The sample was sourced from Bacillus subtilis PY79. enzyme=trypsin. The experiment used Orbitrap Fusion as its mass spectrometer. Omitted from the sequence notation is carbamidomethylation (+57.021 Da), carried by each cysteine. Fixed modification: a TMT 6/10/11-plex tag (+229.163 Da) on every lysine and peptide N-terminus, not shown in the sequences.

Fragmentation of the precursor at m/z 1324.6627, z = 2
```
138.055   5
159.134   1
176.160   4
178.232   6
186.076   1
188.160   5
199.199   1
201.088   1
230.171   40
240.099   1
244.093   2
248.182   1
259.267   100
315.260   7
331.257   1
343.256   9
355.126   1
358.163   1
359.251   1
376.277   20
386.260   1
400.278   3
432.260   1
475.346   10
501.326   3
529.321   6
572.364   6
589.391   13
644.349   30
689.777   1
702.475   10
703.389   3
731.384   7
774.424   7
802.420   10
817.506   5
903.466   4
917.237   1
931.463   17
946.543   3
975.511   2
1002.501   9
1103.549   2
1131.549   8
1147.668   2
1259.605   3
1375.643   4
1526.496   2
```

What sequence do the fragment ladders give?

The precursor ion at m/z 1324.6627 carries charge 2+, so its neutral mass is 2647.311 Da.

The y-ion series, read from the C-terminus, with a start of 19.018 (water plus a proton):
y1 376.277: +357.259 = K(+229.16)
y2 475.346: +99.069 = V
y3 589.391: +114.045 = N
y4 702.475: +113.084 = L/I
y5 817.506: +115.031 = D
y6 946.543: +129.037 = E
Remainder from the last y ion to MH+: 1701.78 = a gap (residues unknown)

b series, N-terminal residue first, counted from a proton (1.007):
b1 343.256: +342.249 = L/I with the terminal +229.16
b2 400.278: +57.022 = G
b3 529.321: +129.043 = E
b4 644.349: +115.028 = D
b5 731.384: +87.035 = S
b6 802.420: +71.036 = A
b7 931.463: +129.043 = E
b8 1002.501: +71.038 = A
b9 1131.549: +129.048 = E
b10 1259.605: +128.056 = Q

The complement of y 946.543 lies 443.18 from b 1259.605: a gap (residues unknown)

These singly charged ions give only part of the sequence: LGEDSAEAEQ(443.18 Da)EDLNVK. L stands for leucine or isoleucine, which have the same mass.

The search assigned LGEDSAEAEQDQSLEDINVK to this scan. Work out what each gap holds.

Gap 443.18 -> DQSL (443.202)
The whole peptide comes to 2647.323 Da, against 2647.311 measured.

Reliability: 0.99
Peak identities: 376.28: y1 | 475.35: y2 | 589.39: y3 | 702.48: y4 | 817.51: y5 | 946.54: y6 | 343.26: b1 | 400.28: b2 | 529.32: b3 | 644.35: b4 | 731.38: b5 | 802.42: b6 | 931.46: b7 | 1002.50: b8 | 1131.55: b9 | 1259.61: b10 | 359.25: y1-NH3 | 572.36: y3-NH3 | 315.26: a1 | 501.33: a3 | 703.39: a5 | 774.42: a6 | 903.47: a7 | 1103.55: a9 | 201.09: int AE | 244.09: int QD | 358.16: int LED | 230.17: tag ion